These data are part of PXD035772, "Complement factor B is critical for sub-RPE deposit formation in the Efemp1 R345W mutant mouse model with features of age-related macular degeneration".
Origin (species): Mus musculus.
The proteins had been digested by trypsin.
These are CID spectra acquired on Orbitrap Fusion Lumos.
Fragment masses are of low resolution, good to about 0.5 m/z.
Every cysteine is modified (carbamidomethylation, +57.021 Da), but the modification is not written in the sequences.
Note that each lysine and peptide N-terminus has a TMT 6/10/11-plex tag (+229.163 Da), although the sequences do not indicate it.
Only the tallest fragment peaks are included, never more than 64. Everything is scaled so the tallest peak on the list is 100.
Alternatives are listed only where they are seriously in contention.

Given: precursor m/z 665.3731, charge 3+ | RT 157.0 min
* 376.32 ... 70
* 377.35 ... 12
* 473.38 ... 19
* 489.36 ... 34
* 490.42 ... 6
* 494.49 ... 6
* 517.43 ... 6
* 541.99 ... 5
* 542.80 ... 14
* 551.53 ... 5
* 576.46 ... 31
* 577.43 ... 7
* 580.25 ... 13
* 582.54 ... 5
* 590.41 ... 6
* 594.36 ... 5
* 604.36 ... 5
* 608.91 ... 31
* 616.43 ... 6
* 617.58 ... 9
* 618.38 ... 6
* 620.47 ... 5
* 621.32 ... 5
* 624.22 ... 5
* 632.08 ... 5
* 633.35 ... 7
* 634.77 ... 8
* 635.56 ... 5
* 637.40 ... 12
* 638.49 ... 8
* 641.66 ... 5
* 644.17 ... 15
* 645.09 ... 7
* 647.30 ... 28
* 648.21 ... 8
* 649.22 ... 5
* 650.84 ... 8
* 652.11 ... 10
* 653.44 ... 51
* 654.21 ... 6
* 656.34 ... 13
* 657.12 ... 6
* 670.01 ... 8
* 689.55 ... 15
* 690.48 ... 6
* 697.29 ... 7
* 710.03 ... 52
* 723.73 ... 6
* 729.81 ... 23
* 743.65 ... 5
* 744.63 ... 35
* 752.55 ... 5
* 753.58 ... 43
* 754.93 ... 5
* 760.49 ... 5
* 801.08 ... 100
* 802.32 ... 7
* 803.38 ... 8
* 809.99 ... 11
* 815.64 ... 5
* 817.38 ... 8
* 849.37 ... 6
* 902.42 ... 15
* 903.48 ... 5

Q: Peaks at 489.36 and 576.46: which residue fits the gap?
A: The residue matching the gap of 87.10 is serine (S), residue mass 87.03.

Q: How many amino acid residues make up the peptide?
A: Residue count: 15.

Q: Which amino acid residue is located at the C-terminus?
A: Lysine [K].

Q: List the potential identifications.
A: DEDTIVSSTGALSLK (99%)

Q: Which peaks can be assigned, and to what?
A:
376.32: y1
377.35: y1 isotope
489.36: y2
490.42: y2 isotope
576.46: y3
577.43: y3 isotope
608.91: b10-H2O++
689.55: y4
710.03: b12++
744.63: b13-H2O++
753.58: b13++
760.49: y5
801.08: b14-H2O++
803.38: b5
809.99: b14++
902.42: b6
903.48: b6 isotope

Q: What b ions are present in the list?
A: b5, b6, b12, b13 and b14.

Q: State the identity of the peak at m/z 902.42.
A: At m/z 902.42: b6, corresponding to the first 6 residues (DEDTIV), charge 1+.